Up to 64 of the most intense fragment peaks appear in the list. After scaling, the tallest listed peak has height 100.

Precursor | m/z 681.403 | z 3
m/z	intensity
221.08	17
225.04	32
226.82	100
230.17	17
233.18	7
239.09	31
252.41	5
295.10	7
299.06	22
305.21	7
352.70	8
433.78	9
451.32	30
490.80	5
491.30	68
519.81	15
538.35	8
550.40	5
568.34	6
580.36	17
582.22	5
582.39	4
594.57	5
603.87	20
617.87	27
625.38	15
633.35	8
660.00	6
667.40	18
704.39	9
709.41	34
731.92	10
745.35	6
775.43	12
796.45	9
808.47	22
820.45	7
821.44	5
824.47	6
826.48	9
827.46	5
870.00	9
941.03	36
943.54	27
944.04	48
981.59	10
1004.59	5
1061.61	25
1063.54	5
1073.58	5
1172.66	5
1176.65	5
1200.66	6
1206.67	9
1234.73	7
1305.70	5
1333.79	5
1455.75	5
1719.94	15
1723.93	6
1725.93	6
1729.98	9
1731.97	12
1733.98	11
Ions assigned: [(451.32, "y1 +K[+304.2071]"), (580.36, "y2 +E"), (709.41, "y3 +E"), (808.47, "y4 +V"), (1004.59, "y6 +PV"), (1061.61, "y7 +G"), (1176.65, "y8 +D"), (1305.70, "y9 +E"), (433.78, "b2++ +[+304.2071]-K[+304.2071]E"), (981.59, "b3 +D"), (491.30, "b3++"), (519.81, "b4++ +G"), (568.34, "b5++ +P"), (1234.73, "b6 +V"), (617.87, "b6++"), (1333.79, "b7 +V"), (667.40, "b7++"), (731.92, "b8++ +E"), (796.45, "b9++ +E"), (305.21, "tag ion")]
Potential peptides:
1) [+304.2071]-K[+304.2071]EDGPVVEEK[+304.2071]	very high
Modified residues: a TMTpro tag on the N-terminus, a TMTpro tag on K1 and a TMTpro tag on K10
Theoretical neutral mass: 2041.1877 Da
Explained intensity: 36%
Backbone bonds with an ion: 9 of 9
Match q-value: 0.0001
Species: Bdellovibrio bacteriovorus
Apparently also in the isolation window: [+304.2071]-EQAAAQESANLSSK[+304.2071] (3+, m/z 681.37): y2 538.35, y3 625.38, b3 633.35, b4 704.39, b5 775.43

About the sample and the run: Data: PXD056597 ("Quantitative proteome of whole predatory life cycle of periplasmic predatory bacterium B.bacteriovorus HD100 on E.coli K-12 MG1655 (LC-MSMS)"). In terms of species, the sample is from Bdellovibrio bacteriovorus HD100. The sample: strain: HD100 and K-12 MG1655; material: cell pellet; genotype: wild type; medium: Ca/HEPES buffer. Proteins were cut into peptides with trypsin. Measurements were performed with Orbitrap Fusion Lumos as the instrument.